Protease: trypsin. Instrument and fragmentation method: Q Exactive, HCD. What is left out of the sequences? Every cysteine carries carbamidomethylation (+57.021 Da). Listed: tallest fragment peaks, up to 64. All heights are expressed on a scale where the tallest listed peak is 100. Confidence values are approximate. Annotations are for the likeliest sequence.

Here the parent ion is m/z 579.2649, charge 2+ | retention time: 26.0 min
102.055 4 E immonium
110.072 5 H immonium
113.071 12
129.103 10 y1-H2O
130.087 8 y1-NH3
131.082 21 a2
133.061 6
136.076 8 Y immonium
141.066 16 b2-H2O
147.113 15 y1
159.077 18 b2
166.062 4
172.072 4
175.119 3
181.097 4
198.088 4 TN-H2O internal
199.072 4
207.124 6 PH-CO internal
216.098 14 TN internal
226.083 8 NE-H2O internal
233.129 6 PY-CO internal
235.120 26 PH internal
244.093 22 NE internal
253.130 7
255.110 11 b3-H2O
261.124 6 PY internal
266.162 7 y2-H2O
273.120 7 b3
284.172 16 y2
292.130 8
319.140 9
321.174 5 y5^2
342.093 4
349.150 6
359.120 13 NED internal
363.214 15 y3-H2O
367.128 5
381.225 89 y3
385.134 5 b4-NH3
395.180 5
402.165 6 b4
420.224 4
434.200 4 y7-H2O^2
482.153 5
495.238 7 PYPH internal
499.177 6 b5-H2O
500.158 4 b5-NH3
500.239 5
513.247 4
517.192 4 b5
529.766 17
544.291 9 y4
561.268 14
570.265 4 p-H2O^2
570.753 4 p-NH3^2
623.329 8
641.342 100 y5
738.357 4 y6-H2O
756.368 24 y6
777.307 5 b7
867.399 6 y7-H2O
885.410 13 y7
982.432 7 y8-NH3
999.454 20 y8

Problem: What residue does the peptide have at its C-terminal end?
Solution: K, lysine.

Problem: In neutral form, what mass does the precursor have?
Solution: (m/z − 1.00728) × 2 = 1156.515 Da.

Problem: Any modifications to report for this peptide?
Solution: No, none to report.

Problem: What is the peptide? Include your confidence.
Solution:
1) GTNEDPYPHK - 99%

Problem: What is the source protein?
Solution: Lysine--tRNA ligase (CHST4, A0A8V0Y121, Gallus gallus), residues 174 to 183 (other genes whose proteins hold it: 2).

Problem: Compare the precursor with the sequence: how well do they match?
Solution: The expected m/z is 579.2647, making the error +0.3 ppm.

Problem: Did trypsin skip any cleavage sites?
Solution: Zero missed sites.

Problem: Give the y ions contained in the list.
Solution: y1, y2, y3, y4, y5, y6, y7 and y8.